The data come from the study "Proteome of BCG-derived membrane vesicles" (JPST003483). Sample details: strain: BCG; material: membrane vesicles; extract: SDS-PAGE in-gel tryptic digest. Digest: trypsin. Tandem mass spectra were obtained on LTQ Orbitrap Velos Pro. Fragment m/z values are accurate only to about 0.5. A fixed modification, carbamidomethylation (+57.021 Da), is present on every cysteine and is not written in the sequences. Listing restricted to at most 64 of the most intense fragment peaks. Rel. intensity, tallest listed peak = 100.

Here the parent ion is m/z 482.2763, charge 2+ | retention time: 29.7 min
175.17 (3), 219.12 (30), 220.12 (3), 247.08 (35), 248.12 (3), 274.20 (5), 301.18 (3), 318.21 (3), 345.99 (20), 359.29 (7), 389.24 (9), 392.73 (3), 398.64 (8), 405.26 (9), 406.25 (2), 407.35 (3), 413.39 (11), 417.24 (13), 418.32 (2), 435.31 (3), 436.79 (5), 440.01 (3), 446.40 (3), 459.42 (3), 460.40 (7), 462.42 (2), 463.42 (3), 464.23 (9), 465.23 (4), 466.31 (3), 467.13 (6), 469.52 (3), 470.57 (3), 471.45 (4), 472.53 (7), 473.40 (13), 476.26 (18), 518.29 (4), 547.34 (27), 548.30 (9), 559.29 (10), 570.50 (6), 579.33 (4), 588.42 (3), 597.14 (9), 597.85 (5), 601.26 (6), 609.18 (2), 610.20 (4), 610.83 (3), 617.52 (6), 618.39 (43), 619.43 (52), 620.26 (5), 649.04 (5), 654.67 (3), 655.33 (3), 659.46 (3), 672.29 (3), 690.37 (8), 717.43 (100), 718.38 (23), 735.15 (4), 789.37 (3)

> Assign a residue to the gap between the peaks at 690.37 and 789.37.
For a gap of 99.00, the match is valine (V), with residue mass 99.07.

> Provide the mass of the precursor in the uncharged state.
In daltons, 962.538, from (m/z − 1.00728) × 2.

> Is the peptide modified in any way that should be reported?
No, none.

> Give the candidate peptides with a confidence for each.
FVVAAAMVR (0.99)

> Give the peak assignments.
y1 = 175.17, a2 = 219.12, b2 = 247.08, y2 = 274.20, a3 = 318.21, a4 = 389.24, y3 = 405.26, y3 iso1 = 406.25, b4 = 417.24, b4 iso1 = 418.32, precursor-18^2+ = 473.40, y4 = 476.26, y5 = 547.34, y5 iso1 = 548.30, b6 = 559.29, y6 = 618.39, b7-18 = 672.29, b7 = 690.37, y7 = 717.43, y7 iso1 = 718.38, b8 = 789.37

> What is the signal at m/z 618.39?
m/z 618.39: y6, the last 6 residues (AAAMVR), charge 1+.

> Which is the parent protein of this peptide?
Phenylacetic acid degradation operon negative regulatory protein (ERS007681_04005, A0A654TF39), residues 186 to 194; number of other genes with the same peptide: 5.

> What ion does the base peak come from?
The peak at m/z 717.43 belongs to y7, i.e. the last 7 residues (VAAAMVR), charge 1+.

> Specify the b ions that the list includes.
b2, b4, b6, b7 and b8.